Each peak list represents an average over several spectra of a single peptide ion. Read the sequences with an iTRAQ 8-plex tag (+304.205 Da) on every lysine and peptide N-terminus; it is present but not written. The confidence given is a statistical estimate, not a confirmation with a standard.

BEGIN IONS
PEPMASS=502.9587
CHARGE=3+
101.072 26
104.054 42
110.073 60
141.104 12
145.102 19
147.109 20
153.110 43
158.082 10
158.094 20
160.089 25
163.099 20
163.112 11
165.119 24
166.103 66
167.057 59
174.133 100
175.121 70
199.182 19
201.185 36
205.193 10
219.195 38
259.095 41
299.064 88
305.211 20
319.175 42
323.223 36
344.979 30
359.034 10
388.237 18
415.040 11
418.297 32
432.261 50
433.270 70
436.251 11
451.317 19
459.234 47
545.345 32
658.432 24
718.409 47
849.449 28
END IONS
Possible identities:
1. QIDGMLLLGSR, probability 99%
Mods: only the fixed ones; Formula: C58[13C]7H115N18[15N]O19S; Theoretical neutral mass: 1505.8543 Da; Explained intensity: 36%; Source protein: HTH-type transcriptional repressor CytR (cytR, P0ACN7); Position in protein: 123-133
Ion assignments:
175.121  y_1+
433.270  b_1+
432.261  y_4+
718.409  b_4+
104.054  imm. M
319.175  y_3+
545.345  y_5+
849.449  b_5+
101.072  imm. Q
160.089  y_3++
658.432  y_6+
158.094  y_1-NH3+
305.211  intact tag

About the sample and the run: The sample was obtained from Escherichia coli. The fragments were produced by HCD.